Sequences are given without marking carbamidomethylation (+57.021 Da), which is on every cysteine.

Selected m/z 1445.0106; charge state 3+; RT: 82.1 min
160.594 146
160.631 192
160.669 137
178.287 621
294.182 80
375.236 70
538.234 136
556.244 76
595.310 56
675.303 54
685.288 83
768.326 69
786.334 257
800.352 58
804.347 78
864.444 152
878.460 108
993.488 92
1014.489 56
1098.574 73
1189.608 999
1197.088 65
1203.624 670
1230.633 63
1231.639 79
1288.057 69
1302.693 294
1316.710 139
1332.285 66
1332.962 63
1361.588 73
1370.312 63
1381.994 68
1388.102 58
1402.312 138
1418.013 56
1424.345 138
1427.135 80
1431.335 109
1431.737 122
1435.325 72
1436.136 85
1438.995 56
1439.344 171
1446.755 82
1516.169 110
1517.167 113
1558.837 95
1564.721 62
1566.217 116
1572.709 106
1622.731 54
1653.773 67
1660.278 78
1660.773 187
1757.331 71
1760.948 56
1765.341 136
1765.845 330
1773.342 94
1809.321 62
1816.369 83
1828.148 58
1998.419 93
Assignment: unknown
Neutral mass: 4332.010 Da

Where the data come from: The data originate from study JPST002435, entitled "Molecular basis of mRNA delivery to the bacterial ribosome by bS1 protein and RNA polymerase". Species of origin: Escherichia coli. Sample details: fraction: peptide SEC fraction 5. Peptides were generated by digestion with trypsin. The mass spectrometer used was Orbitrap Fusion Lumos, with HCD as the fragmentation method.